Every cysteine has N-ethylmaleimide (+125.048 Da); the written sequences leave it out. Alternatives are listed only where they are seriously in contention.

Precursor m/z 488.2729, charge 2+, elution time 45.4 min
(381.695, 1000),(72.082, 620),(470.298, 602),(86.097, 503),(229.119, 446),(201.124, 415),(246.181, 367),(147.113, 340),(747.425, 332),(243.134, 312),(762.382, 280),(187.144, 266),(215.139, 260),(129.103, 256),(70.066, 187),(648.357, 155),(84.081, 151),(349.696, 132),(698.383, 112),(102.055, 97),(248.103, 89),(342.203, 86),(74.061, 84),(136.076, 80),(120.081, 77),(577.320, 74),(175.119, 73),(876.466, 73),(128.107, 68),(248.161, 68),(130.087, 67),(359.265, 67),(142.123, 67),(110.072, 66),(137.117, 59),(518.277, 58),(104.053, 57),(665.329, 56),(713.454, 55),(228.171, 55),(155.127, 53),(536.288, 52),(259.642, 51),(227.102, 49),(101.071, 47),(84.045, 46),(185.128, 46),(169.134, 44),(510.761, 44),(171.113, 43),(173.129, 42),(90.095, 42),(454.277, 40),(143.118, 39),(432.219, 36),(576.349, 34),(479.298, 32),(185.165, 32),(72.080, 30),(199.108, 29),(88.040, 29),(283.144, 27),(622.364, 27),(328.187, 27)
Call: VEVASLETK (prob. 99%)
PTMs: none
Calculated mass: 974.5284 Da
Precursor error: +2.9 ppm
Share of listed intensity explained: 41%
Cleavages seen: 6 of 8
Protein match: DNA primase large subunit (Prim2, Q9VPH2)
Species: Drosophila melanogaster
Observed mass: 974.531 Da
Annotation:
(381.695, 1000) = ?,(72.082, 620) = imm. V,(470.298, 602) = ?,(86.097, 503) = imm. L/I,(229.119, 446) = b2,(201.124, 415) = a2,(246.181, 367) = ?,(147.113, 340) = y1,(747.425, 332) = y7,(243.134, 312) = ?,(762.382, 280) = ?,(187.144, 266) = ?,(215.139, 260) = ?,(129.103, 256) = y1-H2O,(70.066, 187) = ?,(648.357, 155) = y6,(84.081, 151) = imm. K-NH3,(349.696, 132) = ?,(698.383, 112) = ?,(102.055, 97) = imm. E,(248.103, 89) = ?,(342.203, 86) = ?,(74.061, 84) = imm. T,(136.076, 80) = ?,(120.081, 77) = ?,(577.320, 74) = y5,(175.119, 73) = ?,(876.466, 73) = y8,(128.107, 68) = ?,(248.161, 68) = y2,(130.087, 67) = y1-NH3,(359.265, 67) = ?,(142.123, 67) = ?,(110.072, 66) = ?,(137.117, 59) = ?,(518.277, 58) = ?,(104.053, 57) = ?,(665.329, 56) = ?,(713.454, 55) = ?,(228.171, 55) = ?,(155.127, 53) = ?,(536.288, 52) = ?,(259.642, 51) = ?,(227.102, 49) = ?,(101.071, 47) = ?,(84.045, 46) = imm. E-H2O,(185.128, 46) = ?,(169.134, 44) = ?,(510.761, 44) = ?,(171.113, 43) = ?,(173.129, 42) = ?,(90.095, 42) = ?,(454.277, 40) = ?,(143.118, 39) = ?,(432.219, 36) = ?,(576.349, 34) = ?,(479.298, 32) = ?,(185.165, 32) = ?,(72.080, 30) = ?,(199.108, 29) = ?,(88.040, 29) = ?,(283.144, 27) = ?,(622.364, 27) = ?,(328.187, 27) = b3

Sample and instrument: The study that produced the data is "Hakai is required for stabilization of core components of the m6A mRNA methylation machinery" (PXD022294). Organism: Drosophila melanogaster. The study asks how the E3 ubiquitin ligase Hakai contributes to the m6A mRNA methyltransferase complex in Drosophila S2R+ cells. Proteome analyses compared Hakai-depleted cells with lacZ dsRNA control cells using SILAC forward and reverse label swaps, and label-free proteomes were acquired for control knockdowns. Experimental condition: strain: S2R+; material: cells; silac mix: Hakai knockdown (heavy) vs lacZ control knockdown (light), forward. The sample was digested using trypsin. Acquisition details: instrument Q Exactive Plus, fragmentation HCD.